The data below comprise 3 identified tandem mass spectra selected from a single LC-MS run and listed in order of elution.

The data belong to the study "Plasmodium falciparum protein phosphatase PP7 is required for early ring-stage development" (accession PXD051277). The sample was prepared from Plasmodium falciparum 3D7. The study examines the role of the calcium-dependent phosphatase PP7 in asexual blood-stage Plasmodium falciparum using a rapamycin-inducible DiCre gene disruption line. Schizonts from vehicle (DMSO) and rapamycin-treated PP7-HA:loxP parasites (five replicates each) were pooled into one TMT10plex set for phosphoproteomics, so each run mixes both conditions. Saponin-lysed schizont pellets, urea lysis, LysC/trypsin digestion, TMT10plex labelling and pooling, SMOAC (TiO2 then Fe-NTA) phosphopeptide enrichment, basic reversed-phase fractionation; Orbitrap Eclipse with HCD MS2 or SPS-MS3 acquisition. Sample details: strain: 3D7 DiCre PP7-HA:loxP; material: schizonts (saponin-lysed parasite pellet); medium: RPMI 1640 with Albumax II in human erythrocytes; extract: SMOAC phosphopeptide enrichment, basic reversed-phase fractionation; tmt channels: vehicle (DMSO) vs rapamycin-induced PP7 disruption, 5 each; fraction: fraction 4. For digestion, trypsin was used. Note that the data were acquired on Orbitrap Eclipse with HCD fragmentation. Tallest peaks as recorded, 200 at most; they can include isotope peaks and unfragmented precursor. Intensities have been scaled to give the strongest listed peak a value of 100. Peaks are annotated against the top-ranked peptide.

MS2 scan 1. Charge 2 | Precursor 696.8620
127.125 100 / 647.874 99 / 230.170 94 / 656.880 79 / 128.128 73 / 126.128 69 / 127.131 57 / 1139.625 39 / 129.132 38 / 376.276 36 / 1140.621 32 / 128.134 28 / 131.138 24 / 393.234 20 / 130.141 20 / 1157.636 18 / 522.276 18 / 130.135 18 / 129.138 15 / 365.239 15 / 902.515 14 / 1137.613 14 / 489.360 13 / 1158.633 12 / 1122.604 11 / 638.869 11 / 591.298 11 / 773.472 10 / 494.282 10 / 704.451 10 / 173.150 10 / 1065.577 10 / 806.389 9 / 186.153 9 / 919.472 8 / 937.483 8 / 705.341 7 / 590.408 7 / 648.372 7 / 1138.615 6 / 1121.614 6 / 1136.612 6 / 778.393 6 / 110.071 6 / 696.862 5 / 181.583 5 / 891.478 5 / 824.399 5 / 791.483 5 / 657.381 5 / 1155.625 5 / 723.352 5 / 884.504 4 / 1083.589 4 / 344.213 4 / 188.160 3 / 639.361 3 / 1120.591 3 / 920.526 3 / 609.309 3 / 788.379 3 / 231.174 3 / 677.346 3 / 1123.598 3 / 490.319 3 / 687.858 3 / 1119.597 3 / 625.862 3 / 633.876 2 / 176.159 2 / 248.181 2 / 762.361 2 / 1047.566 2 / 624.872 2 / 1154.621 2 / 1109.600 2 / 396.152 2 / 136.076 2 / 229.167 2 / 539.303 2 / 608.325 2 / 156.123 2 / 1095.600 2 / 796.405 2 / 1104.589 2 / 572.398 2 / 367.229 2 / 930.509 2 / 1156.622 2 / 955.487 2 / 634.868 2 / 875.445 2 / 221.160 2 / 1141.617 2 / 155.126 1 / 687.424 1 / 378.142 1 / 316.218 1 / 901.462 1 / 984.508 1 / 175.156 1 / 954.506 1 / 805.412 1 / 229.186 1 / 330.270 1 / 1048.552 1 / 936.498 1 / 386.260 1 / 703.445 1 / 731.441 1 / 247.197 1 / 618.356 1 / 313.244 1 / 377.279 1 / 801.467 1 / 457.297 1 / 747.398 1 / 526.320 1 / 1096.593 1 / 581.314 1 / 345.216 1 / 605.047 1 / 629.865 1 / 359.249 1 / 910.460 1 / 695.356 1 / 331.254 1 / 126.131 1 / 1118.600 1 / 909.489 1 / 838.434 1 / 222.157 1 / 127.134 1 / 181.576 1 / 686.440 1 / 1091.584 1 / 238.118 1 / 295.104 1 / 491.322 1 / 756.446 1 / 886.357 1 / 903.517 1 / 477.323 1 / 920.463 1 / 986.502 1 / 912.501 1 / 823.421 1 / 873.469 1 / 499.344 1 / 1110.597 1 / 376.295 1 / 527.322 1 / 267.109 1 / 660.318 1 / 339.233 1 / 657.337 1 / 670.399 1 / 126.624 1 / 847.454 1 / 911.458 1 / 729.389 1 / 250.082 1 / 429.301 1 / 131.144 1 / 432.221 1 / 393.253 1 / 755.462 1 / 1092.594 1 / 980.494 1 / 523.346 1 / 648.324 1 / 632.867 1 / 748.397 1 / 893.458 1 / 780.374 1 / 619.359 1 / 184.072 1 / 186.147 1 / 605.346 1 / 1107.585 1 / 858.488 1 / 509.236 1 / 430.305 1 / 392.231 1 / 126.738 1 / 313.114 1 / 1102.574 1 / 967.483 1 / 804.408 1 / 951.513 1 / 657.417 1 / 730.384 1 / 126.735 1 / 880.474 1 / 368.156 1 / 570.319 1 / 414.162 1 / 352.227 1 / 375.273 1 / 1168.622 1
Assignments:
127.125,reporter
647.874,p-H3PO4++
230.170,cleaved tag
128.128,reporter
126.128,reporter
127.131,reporter
129.132,reporter
376.276,y1
128.134,reporter
131.138,reporter
393.234,b1
130.141,reporter
522.276,b2
130.135,reporter
129.138,reporter
365.239,a1
902.515,y6-H3PO4
489.360,y2
591.298,b3-H3PO4
773.472,y5-H3PO4
494.282,a2
704.451,y4
806.389,b5-H3PO4
919.472,b6-H3PO4
705.341,b4-H3PO4
590.408,y3
648.372,p-H3PO4++ iso1
696.862,p++
344.213,y4-NH3++
231.174,cleaved tag iso1
687.858,p-H2O++
136.076,immonium Y
572.398,y3-H2O
687.424,y4-NH3
377.279,y1 iso1
359.249,y1-NH3
126.131,reporter
127.134,reporter
686.440,y4-H2O
886.357,b5-H2O
903.517,y6-H3PO4 iso1
131.144,reporter
Leading candidate: (tmt)-YES(ph)NTLK(tmt) - confident
Modifications: a TMT 6/10/11-plex tag on the N-terminus, phosphorylation on S3 and a TMT 6/10/11-plex tag on K7; Mass error: -0.6 ppm; Cleavages seen: 6 of 6; Protein match: Protein HIRA (PF3D7_0501800, Q8I482); Position in protein: 407-413

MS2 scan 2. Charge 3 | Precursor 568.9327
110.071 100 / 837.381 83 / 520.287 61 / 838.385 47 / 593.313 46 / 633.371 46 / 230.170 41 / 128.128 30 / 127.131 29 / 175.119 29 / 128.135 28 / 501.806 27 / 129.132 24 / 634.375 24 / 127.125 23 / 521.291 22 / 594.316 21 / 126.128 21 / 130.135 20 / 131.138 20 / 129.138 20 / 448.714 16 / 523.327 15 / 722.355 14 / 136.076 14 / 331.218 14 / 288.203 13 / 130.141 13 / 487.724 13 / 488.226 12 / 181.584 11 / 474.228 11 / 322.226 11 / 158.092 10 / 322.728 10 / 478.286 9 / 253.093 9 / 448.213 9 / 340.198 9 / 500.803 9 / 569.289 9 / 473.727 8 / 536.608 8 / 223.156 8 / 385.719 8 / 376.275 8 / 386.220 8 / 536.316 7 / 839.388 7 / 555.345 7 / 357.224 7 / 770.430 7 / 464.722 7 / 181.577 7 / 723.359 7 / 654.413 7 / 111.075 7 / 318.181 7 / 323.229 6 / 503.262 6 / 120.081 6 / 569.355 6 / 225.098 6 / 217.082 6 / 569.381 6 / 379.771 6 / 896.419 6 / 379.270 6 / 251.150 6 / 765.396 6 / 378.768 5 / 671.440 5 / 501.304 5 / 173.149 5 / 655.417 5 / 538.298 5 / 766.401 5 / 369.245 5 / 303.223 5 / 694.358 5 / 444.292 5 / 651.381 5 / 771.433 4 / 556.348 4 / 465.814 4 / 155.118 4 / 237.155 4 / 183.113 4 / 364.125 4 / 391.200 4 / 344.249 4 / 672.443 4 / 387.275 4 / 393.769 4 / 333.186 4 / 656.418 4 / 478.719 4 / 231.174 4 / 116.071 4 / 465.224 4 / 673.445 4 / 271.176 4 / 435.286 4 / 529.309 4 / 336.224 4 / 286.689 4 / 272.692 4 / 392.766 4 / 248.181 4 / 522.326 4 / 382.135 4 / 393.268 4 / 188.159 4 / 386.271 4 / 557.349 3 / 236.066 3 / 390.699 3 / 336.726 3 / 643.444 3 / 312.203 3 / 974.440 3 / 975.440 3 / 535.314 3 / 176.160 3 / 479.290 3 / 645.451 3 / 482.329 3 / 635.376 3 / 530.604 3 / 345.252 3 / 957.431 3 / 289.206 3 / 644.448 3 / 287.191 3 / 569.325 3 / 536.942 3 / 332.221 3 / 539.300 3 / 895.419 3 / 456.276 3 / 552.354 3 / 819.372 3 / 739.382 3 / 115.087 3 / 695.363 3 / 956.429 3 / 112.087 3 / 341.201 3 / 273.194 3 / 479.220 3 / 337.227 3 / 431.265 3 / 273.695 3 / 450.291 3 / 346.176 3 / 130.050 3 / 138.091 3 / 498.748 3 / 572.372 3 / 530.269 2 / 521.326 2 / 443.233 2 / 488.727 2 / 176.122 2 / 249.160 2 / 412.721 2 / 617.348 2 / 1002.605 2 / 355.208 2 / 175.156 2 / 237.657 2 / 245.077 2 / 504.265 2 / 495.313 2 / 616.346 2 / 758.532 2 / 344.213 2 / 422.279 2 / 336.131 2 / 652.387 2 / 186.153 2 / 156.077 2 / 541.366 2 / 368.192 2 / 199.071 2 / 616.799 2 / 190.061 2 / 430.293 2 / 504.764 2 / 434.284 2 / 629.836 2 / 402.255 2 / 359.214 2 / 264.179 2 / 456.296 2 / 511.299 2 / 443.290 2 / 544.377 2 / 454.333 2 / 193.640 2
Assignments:
110.071,immonium H
837.381,b5
520.287,y4-H3PO4
838.385,b5 iso1
593.313,b3
633.371,y5-H3PO4
230.170,cleaved tag
128.128,reporter
127.131,reporter
175.119,y1
128.135,reporter
129.132,reporter
634.375,y5-H3PO4 iso1
127.125,reporter
521.291,y4-H3PO4 iso1
594.316,b3 iso1
126.128,reporter
130.135,reporter
131.138,reporter
129.138,reporter
722.355,b4
136.076,immonium Y
331.218,b1
288.203,y2
130.141,reporter
487.724,b6++
488.226,b6++ iso1
158.092,y1-NH3
478.286,b2
253.093,int(DH)
223.156,int(HL-CO)
385.719,y6-H3PO4++
386.220,y6-H3PO4++ iso1
839.388,b5 iso2
357.224,y3-H3PO4
770.430,y6-H3PO4
723.359,b4 iso1
111.075,immonium H iso1
120.081,immonium F
225.098,int(DH-CO)
217.082,int(DE-CO)
251.150,int(HL)
303.223,a1
694.358,a4
771.433,y6-H3PO4 iso1
364.125,int(EDH-H2O)
478.719,b6-H2O++
231.174,cleaved tag iso1
271.176,y2-NH3
382.135,int(EDH)
974.440,b6
975.440,b6 iso1
479.290,b2 iso1
635.376,y5-H3PO4 iso2
957.431,b6-H2O iso1
289.206,y2 iso1
332.221,b1 iso1
819.372,b5-H2O
695.363,a4 iso1
956.429,b6-H2O
112.087,immonium R-NH3
479.220,b6-H2O++ iso1
450.291,a2
443.233,y7-H3PO4++
488.727,b6++ iso2
176.122,y1 iso1
245.077,int(DE)
Leading candidate: (tmt)-TFDEDHLYS(ph)IR - confident
Modifications: a TMT 6/10/11-plex tag on the N-terminus and phosphorylation on S9; Mass error: +0.2 ppm; Cleavages seen: 8 of 10; Protein match: Mature parasite-infected erythrocyte surface antigen (PF3D7_0500800, Q8I492); Position in protein: 92-102

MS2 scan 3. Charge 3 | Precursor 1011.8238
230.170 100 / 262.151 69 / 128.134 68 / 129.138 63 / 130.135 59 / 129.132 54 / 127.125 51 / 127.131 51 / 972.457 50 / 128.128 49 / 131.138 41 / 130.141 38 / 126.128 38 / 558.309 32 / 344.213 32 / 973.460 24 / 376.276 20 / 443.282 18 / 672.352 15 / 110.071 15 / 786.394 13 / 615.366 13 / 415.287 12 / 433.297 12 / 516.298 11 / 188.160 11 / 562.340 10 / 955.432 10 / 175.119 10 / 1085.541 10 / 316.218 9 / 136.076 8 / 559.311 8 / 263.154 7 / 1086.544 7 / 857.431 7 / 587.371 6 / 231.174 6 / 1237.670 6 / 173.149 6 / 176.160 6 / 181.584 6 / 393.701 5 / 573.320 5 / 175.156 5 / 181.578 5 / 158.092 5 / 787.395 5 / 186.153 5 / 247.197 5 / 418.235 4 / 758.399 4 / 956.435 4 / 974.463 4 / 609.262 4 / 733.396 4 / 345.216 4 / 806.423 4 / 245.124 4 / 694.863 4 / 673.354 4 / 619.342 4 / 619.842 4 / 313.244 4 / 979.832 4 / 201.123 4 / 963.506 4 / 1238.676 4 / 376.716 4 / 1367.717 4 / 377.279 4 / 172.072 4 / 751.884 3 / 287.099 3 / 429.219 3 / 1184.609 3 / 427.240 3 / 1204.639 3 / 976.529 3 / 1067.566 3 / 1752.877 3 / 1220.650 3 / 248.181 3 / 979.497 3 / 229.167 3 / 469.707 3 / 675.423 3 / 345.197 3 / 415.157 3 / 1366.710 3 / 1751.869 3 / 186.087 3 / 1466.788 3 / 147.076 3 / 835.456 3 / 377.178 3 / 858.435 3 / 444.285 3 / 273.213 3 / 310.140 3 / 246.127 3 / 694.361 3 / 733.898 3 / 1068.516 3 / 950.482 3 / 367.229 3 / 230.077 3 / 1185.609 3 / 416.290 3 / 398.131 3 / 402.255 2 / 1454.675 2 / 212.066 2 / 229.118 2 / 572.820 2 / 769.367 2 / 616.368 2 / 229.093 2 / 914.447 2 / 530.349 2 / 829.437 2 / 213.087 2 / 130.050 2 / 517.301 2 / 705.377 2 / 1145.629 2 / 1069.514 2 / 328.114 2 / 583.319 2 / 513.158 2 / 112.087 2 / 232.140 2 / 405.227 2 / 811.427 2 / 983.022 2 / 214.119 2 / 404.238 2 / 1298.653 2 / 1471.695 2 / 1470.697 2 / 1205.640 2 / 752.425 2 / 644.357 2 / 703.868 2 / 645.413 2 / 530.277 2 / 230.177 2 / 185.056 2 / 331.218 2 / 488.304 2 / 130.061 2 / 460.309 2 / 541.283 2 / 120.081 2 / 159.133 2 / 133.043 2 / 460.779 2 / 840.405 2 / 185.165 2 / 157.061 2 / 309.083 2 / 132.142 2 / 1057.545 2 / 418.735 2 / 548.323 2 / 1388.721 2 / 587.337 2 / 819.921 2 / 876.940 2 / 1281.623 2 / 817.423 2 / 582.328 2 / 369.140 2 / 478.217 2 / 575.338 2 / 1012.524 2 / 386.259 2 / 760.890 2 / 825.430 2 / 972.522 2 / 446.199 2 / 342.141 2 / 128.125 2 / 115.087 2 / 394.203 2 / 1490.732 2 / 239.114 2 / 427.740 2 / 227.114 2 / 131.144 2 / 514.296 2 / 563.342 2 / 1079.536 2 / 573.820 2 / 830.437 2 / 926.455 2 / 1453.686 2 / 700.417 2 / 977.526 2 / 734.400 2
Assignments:
230.170,cleaved tag
262.151,y2
128.134,reporter
129.138,reporter
130.135,reporter
129.132,reporter
127.125,reporter
127.131,reporter
972.457,b7
128.128,reporter
131.138,reporter
130.141,reporter
126.128,reporter
558.309,b3
344.213,b1
973.460,b7 iso1
443.282,b2
672.352,b4
786.394,b5
415.287,a2
955.432,b7-NH3
175.119,y1
1085.541,b8
316.218,a1
136.076,immonium Y
559.311,b3 iso1
263.154,y2 iso1
1086.544,b8 iso1
857.431,b6
231.174,cleaved tag iso1
1237.670,y9-H3PO4
158.092,y1-NH3
787.395,b5 iso1
758.399,a5
956.435,b7-NH3 iso1
974.463,b7 iso2
609.262,y5-H3PO4
733.396,y11-H3PO4++
345.216,b1 iso1
245.124,y2-NH3
673.354,b4 iso1
619.342,y9-H3PO4++
619.842,y9-H3PO4++ iso1
201.123,int(DL-CO)
1238.676,y9-H3PO4 iso1
1367.717,y10-H3PO4 iso1
172.072,int(NG)
287.099,int(NGD)
1184.609,b9
1067.566,y7-H3PO4
1752.877,y14-H3PO4 iso1
415.157,int(DNNA)
1366.710,y10-H3PO4
1751.869,y14-H3PO4
186.087,int(NA)
377.178,y3
858.435,b6 iso1
444.285,b2 iso1
733.898,y11-H3PO4++ iso1
1068.516,b8-NH3
230.077,int(DN)
1185.609,b9 iso1
416.290,a2 iso1
229.118,int(DL)
769.367,b5-NH3
229.093,int(NN)
829.437,a6
1069.514,b8-NH3 iso1
112.087,immonium R-NH3
214.119,int(VN)
1298.653,b10
1471.695,b12 iso1
1470.697,b12
644.357,a4
541.283,b3-NH3
840.405,b6-NH3
132.142,reporter iso1
1057.545,a8
1281.623,b10-NH3
446.199,y4-H3PO4
128.125,reporter
131.144,reporter
830.437,a6 iso1
1453.686,b12-NH3
734.400,y11-H3PO4++ iso2
Leading candidate: (tmt)-NVDNNADLVNGDVEGLTK(tmt)YS(ph)DSR - fairly confident; (tmt)-NVDNNADLVNGDVEGLT(ph)K(tmt)YSDSR - doubtful
The peaks do not settle the modification site.
Modifications: a TMT 6/10/11-plex tag on the N-terminus, a TMT 6/10/11-plex tag on K18 and phosphorylation on S20; Mass error: +0.1 ppm; Cleavages seen: 14 of 22; Protein match: Splicing factor 3A subunit 1, putative (PF3D7_1474500, Q8IK93); Position in protein: 486-508